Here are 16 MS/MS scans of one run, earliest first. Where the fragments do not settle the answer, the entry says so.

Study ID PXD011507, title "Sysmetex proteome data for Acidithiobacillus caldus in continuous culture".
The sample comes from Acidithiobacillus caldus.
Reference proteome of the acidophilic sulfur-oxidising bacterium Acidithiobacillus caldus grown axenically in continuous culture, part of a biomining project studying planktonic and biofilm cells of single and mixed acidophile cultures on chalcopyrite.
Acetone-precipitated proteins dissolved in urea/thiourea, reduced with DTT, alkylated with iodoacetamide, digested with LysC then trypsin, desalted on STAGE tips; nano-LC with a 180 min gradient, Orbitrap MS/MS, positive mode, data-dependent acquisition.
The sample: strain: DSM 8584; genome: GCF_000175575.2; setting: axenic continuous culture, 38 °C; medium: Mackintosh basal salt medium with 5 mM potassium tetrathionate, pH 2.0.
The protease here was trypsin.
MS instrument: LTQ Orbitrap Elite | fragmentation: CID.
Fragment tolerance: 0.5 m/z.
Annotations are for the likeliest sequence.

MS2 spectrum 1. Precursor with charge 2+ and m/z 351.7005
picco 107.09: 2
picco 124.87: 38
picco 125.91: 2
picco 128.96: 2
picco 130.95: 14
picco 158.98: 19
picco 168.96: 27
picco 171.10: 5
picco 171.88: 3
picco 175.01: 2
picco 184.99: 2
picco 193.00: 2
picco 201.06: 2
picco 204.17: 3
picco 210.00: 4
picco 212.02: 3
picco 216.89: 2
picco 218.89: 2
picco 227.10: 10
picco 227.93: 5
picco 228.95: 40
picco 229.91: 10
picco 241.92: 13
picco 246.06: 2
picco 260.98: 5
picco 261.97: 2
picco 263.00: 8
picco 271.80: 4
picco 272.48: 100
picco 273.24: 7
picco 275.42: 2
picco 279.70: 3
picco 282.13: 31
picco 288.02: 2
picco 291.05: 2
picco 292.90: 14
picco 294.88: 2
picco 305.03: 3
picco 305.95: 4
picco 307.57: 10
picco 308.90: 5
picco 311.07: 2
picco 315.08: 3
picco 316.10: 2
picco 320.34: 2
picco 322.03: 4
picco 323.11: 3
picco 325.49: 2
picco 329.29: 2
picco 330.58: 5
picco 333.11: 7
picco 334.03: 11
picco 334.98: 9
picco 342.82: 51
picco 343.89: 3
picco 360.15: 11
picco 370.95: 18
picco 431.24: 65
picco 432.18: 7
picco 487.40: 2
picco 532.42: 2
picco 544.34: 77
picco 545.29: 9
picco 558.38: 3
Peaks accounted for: 175.01 [y1 +R], 246.06 [y2 +A], 360.15 [y3 +N], 431.24 [y4 +A], 544.34 [y5 +I], 158.98 [b2 +SA], 130.95 [a2], 272.48 [y5++ or b3], 342.82 [precursor-H2O++], 432.18 [y4 iso1], 545.29 [y5 iso1]
ID: SAIANAR
Assignment confidence: tentative

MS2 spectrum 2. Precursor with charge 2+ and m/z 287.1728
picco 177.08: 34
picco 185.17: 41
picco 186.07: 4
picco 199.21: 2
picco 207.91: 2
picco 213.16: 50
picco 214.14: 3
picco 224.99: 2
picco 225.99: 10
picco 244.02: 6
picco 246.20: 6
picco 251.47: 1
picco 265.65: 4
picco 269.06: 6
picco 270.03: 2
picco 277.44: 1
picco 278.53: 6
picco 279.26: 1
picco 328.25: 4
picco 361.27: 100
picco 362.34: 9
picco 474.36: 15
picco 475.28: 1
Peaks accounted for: -
ID: unknown

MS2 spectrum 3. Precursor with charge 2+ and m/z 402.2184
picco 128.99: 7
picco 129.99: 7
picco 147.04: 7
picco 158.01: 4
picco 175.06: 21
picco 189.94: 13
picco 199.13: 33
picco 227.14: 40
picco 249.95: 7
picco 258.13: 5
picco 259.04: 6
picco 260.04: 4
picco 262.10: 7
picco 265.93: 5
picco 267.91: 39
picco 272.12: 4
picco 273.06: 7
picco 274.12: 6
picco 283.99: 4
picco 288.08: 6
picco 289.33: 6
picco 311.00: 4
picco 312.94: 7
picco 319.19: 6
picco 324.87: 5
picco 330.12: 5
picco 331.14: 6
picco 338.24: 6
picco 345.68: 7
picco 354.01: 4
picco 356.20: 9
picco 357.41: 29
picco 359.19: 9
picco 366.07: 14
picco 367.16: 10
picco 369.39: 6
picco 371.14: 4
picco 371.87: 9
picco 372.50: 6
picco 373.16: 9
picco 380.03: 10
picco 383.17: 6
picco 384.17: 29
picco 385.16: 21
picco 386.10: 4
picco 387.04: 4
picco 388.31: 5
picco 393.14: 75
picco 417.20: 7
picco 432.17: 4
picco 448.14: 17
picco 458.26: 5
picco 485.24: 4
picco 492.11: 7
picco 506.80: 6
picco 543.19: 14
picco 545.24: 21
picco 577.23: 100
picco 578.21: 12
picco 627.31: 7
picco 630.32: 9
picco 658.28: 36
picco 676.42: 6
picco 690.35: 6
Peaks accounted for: 175.06 [y1 +R], 319.19 [y3 +SG], 448.14 [y4 +E], 577.23 [y5 +E], 690.35 [y6 +L], 227.14 [b2 +LL], 356.20 [b3 +E], 485.24 [b4 +E], 338.24 [b3-H2O], 199.13 [a2], 393.14 [precursor-H2O++], 578.21 [y5 iso1]
ID: LLEESGR
Assignment confidence: leaning

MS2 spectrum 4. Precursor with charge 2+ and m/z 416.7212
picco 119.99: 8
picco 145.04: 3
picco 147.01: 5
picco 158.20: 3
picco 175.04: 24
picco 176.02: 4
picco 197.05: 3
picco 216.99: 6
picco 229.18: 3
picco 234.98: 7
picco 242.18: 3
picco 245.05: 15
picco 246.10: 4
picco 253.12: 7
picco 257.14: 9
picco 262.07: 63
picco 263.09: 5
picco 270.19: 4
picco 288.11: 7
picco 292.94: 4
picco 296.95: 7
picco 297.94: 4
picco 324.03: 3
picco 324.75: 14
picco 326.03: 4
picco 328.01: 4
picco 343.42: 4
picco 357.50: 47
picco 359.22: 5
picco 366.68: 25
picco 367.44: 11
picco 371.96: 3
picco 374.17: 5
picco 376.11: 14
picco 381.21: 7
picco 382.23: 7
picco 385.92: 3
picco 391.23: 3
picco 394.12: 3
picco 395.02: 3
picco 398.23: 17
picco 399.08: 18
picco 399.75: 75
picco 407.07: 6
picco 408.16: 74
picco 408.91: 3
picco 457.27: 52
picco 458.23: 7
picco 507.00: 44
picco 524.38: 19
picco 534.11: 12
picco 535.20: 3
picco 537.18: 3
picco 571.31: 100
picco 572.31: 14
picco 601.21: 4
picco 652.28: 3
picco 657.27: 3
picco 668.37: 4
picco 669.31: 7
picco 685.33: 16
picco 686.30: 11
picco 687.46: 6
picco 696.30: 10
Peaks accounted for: 147.01 [y1 +K], 457.27 [y4 +PNV], 571.31 [y5 +N], 685.33 [y6 +N], 262.07 [b2 +FN], 376.11 [b3 +N], 245.05 [b2-NH3], 669.31 [b6-NH3], 408.16 [precursor-H2O++], 458.23 [y4 iso1], 572.31 [y5 iso1]
ID: FNNPNVK
Assignment confidence: leaning

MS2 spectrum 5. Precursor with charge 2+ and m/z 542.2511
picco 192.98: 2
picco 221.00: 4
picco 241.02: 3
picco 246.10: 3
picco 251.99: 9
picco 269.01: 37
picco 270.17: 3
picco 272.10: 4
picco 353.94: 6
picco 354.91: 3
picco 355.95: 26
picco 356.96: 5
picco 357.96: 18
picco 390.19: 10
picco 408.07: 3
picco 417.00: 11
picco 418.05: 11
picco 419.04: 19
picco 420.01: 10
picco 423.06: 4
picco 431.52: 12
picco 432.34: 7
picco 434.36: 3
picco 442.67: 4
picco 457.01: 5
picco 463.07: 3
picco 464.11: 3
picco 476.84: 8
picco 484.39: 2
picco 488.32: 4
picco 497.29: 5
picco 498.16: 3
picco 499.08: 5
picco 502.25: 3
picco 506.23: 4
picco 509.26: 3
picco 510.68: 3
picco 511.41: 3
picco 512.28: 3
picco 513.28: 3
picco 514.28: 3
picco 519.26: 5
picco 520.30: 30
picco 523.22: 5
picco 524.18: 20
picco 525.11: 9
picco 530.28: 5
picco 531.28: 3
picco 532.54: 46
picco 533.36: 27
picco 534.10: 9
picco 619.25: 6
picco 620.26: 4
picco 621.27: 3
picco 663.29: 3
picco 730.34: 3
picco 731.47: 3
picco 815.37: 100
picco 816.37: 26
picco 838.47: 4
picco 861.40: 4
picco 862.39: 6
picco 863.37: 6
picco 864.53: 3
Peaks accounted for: 246.10 [y2 +AR], 488.32 [y4 +IE], 815.37 [y7 +PDD], 476.84 [y8++ +H], 269.01 [b2 +MH], 838.47 [b7], 534.10 [precursor-NH3++], 816.37 [y7 iso1]
ID: MHPDDIEAR
Assignment confidence: tentative

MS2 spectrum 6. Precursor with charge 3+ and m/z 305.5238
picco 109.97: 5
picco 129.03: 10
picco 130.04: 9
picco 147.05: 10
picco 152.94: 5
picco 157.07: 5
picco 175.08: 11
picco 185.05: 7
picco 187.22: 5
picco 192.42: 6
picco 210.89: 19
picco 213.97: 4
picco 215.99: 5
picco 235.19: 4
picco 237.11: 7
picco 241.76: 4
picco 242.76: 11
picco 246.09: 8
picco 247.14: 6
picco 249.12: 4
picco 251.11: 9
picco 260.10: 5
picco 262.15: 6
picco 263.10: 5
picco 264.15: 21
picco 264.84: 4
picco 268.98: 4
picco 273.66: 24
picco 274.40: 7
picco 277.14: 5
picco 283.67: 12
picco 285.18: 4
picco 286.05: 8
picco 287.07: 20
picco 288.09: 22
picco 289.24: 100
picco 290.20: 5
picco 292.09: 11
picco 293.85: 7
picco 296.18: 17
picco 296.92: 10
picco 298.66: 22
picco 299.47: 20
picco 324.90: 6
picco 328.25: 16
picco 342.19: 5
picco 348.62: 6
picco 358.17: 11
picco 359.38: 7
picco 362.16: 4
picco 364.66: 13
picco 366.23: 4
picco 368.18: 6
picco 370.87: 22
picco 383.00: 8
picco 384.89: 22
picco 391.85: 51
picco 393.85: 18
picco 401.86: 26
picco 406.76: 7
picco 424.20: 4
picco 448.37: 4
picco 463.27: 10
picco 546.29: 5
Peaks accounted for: 147.05 [y1 +K], 260.10 [y2 +L], 264.15 [b4++], 328.25 [b5++ +Q], 384.89 [b6++ +L], 296.18 [b2-NH3], 285.18 [a2], 129.03 [a1 or y1-H2O]
ID: RRVDQLK
Assignment confidence: tentative

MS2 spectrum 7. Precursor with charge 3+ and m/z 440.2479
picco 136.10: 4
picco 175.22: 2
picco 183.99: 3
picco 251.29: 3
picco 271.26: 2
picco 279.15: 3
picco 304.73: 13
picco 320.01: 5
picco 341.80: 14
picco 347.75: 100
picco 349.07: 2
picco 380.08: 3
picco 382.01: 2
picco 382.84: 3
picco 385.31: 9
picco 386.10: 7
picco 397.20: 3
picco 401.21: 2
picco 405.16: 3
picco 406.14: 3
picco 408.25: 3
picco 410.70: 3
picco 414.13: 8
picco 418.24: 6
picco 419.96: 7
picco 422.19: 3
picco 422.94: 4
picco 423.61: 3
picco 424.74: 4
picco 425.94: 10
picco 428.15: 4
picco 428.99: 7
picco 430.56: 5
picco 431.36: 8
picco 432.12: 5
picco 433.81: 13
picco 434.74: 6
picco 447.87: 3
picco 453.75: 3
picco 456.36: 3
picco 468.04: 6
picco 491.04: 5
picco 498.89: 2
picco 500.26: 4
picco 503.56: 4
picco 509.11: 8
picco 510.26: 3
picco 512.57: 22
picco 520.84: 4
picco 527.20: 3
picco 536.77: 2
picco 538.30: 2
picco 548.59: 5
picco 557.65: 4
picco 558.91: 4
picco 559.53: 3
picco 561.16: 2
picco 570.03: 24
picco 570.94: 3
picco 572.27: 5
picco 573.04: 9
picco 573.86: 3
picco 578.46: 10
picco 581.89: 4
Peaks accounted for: 385.31 [y3 +PLR], 304.73 [y7+++], 347.75 [y8+++ +E], 578.46 [y9++ +D], 279.15 [b2 +YD], 509.11 [b4 +ET], 573.04 [b9++], 510.26 [b4 iso1]
ID: YDETLRRPLR
Assignment confidence: fairly confident
Mass error: +5.0 ppm | Protein match: Small ribosomal subunit protein uS9 (rpsI, A0A1E7YYG4) | Location: 88-97

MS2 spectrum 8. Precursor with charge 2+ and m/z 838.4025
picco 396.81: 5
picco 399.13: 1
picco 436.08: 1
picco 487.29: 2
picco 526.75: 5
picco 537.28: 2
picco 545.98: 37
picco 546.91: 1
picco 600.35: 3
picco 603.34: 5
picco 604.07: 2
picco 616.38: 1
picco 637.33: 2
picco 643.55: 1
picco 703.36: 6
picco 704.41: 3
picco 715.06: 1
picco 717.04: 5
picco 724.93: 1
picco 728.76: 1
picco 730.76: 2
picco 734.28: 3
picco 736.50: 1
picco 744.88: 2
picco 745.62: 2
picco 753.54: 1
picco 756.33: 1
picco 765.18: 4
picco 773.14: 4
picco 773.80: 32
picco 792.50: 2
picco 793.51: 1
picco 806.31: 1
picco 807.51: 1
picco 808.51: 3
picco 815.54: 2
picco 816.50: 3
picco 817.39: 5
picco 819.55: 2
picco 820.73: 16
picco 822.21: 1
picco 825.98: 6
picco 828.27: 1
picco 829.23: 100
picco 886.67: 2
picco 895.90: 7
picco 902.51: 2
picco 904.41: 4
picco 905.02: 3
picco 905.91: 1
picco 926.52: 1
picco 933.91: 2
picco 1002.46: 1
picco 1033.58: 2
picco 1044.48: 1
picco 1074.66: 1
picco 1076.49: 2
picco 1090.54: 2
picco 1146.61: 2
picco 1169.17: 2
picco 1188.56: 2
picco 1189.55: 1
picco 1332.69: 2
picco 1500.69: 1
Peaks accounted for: -
ID: no peptide assigned

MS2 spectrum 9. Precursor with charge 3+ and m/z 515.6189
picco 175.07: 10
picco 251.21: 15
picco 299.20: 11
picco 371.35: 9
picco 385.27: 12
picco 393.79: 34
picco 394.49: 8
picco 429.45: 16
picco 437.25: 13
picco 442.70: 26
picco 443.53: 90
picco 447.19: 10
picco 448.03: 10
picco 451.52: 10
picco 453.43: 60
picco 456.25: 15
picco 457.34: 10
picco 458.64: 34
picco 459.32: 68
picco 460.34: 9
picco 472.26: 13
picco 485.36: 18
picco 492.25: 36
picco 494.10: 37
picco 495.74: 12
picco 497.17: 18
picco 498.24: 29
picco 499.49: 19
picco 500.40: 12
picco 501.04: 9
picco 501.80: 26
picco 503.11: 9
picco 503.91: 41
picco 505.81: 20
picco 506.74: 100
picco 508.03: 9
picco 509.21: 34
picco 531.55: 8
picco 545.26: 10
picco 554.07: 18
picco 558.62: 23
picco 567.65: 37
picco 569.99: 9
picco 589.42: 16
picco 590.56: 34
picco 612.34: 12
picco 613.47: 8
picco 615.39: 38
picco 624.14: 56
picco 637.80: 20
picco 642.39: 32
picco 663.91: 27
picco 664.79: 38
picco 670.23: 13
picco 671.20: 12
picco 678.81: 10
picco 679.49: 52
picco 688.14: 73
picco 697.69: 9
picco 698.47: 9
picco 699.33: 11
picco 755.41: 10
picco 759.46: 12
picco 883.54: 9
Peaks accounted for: 175.07 [y1 +R], 393.79 [y6++], 451.52 [y7++ +D], 567.65 [y9++ +TM], 624.14 [y10++ +L], 688.14 [y11++ +Q], 459.32 [y11+++], 492.25 [y12+++ +V], 299.20 [b3 +AVQ], 759.46 [b7], 458.64 [b8++ +R], 612.34 [y5-H2O], 371.35 [b7-H2O++]
ID: AVQLTMDREGIRR
Assignment confidence: fairly confident
Mass error: +6.2 ppm | Protein match: Phosphoribosylglycinamide formyltransferase 2 (BAE27_01615, A0A1E7YQR1) | Location: 109-121

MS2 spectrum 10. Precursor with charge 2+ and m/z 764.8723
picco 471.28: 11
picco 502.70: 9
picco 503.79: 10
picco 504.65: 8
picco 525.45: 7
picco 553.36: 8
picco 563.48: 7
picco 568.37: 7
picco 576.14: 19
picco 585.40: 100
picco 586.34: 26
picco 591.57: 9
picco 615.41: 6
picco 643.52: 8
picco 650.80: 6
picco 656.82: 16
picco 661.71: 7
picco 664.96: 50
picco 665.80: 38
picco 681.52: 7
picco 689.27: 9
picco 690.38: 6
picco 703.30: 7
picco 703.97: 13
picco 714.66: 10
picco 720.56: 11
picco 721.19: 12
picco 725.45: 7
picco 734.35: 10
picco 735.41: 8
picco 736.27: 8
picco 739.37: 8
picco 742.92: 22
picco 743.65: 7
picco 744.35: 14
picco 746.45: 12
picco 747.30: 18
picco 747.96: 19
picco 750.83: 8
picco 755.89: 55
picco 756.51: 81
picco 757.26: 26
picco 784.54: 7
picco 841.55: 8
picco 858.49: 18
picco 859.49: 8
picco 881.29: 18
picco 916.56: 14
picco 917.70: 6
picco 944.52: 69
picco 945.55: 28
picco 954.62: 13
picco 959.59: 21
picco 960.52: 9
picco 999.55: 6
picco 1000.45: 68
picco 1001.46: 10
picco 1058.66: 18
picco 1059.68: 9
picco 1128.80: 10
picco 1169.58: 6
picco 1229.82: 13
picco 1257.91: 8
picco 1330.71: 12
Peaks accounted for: -
ID: none found

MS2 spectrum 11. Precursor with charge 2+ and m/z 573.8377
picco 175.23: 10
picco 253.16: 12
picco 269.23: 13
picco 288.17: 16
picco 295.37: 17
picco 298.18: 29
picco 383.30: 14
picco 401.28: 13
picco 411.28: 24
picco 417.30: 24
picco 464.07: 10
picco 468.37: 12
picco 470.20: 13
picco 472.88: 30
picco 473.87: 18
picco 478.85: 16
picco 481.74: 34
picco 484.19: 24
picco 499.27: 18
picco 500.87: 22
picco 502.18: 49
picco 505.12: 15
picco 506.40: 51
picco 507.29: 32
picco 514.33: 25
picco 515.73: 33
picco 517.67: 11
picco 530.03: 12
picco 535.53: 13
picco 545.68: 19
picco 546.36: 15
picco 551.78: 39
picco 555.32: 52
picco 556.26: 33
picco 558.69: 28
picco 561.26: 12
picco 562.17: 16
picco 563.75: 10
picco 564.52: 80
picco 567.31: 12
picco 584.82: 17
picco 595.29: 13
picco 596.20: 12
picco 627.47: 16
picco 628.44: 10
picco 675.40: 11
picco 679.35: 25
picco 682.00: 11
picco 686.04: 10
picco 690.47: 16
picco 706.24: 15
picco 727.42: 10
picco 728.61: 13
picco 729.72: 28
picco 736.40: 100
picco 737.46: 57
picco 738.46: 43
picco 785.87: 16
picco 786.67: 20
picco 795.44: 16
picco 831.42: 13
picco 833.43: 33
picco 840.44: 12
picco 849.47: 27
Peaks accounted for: 175.23 [y1 +R], 679.35 [y7], 736.40 [y8 +G], 849.47 [y9 +L], 481.74 [y10++ +I], 298.18 [b3 +IAI], 411.28 [b4 +L], 468.37 [b5 +G], 831.42 [y9-H2O], 383.30 [a4], 564.52 [precursor-H2O++], 737.46 [y8 iso1]
ID: IAILGGSGFVGR
Assignment confidence: fairly confident
Mass error: +4.5 ppm | Protein match: NAD-dependent dehydratase (BAE27_09125, A0A1E7Z4M6) | Location: 5-16

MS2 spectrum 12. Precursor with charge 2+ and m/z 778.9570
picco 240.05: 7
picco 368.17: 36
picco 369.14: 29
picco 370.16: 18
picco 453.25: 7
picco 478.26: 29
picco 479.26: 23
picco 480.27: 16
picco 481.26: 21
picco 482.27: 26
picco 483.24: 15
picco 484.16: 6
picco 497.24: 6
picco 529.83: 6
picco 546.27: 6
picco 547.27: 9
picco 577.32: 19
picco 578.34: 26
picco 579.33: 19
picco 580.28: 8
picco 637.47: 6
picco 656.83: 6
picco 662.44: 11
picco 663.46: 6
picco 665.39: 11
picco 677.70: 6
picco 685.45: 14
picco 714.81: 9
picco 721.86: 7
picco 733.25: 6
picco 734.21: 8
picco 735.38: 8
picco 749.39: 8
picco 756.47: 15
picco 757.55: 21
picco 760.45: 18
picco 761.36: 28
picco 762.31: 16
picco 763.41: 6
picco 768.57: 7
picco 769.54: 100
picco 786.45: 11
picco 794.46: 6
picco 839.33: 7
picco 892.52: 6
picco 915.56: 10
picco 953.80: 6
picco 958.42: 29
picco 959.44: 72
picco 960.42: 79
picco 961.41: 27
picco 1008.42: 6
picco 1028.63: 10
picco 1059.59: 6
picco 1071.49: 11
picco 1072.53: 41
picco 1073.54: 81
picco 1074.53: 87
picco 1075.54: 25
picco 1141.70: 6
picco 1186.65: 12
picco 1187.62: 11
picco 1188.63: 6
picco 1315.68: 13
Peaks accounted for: 685.45 [y6], 786.45 [y7 +T], 915.56 [y8 +E], 1028.63 [y9 +L], 1141.70 [y10 +L], 665.39 [y12++ +ST], 721.86 [y13++ +L], 768.57 [y7-H2O]
ID: NLSTLLETPIRTAK
Assignment confidence: fairly confident
Mass error: +3.9 ppm | Protein match: Ferritin (BAE27_00160, A0A1E7YYE3) | Location: 249-262

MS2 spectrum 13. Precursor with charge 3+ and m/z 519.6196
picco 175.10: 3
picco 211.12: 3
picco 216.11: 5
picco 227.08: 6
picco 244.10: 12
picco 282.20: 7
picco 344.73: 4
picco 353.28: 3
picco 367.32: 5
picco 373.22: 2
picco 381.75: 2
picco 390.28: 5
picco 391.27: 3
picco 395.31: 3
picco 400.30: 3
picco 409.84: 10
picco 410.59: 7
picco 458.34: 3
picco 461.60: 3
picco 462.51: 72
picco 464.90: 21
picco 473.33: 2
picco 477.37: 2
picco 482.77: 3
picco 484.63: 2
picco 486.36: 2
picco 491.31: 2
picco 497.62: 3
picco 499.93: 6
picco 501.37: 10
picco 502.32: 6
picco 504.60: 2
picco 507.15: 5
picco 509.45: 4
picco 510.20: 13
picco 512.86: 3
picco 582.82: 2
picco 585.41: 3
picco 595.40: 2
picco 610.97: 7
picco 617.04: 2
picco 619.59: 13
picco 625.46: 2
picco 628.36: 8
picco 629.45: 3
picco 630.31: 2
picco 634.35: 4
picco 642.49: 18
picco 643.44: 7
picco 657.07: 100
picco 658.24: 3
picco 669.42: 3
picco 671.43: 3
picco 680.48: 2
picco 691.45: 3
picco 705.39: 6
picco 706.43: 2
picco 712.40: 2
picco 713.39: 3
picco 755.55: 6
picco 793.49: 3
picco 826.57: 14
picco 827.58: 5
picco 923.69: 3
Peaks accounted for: -
ID: unassigned

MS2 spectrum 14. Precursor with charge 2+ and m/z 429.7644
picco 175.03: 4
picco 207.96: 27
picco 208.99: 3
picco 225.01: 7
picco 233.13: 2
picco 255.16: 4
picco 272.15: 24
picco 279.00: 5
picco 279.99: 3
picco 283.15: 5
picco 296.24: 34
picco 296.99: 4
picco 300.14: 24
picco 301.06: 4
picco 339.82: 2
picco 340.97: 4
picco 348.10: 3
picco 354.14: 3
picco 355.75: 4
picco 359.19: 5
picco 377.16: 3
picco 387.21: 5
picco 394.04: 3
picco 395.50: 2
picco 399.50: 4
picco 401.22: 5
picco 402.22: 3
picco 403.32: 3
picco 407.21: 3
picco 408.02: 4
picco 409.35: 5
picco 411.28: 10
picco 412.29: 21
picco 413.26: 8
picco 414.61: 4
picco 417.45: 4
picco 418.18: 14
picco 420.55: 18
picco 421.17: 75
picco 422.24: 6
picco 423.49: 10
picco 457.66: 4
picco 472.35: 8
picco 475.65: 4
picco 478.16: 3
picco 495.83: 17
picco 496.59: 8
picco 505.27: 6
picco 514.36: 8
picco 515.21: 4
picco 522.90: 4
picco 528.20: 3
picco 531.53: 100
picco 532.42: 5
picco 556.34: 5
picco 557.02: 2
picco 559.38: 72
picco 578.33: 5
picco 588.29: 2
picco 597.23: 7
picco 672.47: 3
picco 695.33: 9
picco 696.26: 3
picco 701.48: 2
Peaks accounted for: 175.03 [y1 +R], 559.38 [y5], 672.47 [y6 +L], 300.14 [b2 +WL], 387.21 [b3 +S], 272.15 [a2], 421.17 [precursor-H2O++]
ID: WLSIALR
Assignment confidence: leaning

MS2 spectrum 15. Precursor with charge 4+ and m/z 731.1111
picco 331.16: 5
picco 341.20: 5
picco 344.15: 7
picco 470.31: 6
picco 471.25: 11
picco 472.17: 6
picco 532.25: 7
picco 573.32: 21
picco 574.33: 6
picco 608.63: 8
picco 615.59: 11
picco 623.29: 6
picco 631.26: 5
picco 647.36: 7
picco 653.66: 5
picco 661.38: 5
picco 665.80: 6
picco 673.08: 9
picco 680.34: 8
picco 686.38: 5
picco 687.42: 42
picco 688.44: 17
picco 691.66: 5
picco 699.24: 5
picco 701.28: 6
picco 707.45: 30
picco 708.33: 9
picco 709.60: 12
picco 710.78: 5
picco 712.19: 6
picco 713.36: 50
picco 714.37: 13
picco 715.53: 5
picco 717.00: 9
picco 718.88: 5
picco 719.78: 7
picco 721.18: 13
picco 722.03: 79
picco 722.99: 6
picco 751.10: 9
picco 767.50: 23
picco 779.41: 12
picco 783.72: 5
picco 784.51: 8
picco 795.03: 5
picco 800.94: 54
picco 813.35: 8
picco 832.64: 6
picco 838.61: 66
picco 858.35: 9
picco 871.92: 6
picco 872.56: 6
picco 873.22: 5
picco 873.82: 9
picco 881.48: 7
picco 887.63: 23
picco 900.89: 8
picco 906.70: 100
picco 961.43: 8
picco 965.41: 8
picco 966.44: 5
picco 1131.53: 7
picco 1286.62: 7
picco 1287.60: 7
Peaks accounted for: -
ID: not identified

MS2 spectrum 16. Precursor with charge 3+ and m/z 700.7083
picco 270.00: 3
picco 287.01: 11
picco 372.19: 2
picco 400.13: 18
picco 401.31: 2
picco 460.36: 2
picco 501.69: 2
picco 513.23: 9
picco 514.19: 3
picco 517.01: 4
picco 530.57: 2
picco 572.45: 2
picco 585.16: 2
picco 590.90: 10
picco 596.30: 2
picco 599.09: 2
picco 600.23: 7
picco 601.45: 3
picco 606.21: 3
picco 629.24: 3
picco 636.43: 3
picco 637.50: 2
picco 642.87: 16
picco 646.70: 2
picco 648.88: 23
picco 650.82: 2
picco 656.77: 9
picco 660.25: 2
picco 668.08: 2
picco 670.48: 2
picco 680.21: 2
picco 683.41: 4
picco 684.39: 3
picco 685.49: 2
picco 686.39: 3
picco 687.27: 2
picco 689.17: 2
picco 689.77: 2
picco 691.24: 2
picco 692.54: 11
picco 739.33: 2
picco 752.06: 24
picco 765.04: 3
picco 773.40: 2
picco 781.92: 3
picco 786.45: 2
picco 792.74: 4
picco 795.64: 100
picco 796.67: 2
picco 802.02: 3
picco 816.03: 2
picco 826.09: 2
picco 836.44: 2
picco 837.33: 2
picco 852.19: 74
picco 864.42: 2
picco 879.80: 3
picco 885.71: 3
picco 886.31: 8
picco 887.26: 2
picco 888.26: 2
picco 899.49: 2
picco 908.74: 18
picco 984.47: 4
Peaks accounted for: -
ID: no reliable match